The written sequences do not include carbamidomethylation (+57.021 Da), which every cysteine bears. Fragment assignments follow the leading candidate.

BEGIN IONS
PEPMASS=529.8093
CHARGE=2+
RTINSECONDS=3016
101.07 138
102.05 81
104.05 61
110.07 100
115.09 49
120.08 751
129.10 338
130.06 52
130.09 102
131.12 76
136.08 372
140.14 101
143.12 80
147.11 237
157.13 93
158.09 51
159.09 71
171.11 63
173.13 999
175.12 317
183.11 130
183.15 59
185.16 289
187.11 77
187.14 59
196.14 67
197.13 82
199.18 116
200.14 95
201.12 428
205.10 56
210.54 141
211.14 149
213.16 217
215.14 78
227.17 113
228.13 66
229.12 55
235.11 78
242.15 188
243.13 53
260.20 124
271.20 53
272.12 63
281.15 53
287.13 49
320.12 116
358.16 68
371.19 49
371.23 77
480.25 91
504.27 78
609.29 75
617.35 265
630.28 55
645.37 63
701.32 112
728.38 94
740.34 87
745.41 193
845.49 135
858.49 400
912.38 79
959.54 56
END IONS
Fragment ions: 147.11 y1, 260.20 y2, 504.27 y4, 617.35 y5, 745.41 y6, 858.49 y7, 201.12 b2, 129.10 y1-H2O, 130.09 y1-NH3, 371.23 y3-H2O, 728.38 y6-NH3, 183.11 b2-H2O, 173.13 a2, 358.16 internal LDE, 101.07 immonium Q, 102.05 immonium E
Hits:
  TVLQLDELK - 0.99
Modifications: none; Precursor mass error: +2.0 ppm; Backbone bonds with an ion: 6 of 8; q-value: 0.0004; From protein: Exosome RNA helicase MTR4 (LOC116289174, A0A6P8HH67); Position in protein: 837-845; Order taken from the database: T1-V2, D6-E7

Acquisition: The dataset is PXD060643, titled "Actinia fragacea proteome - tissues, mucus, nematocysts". The sample originates from Actinia fragacea. The sample: material: nematocysts; extract: SDT buffer protein extract, trypsin digest. enzyme=trypsin. The data come from Q Exactive HF.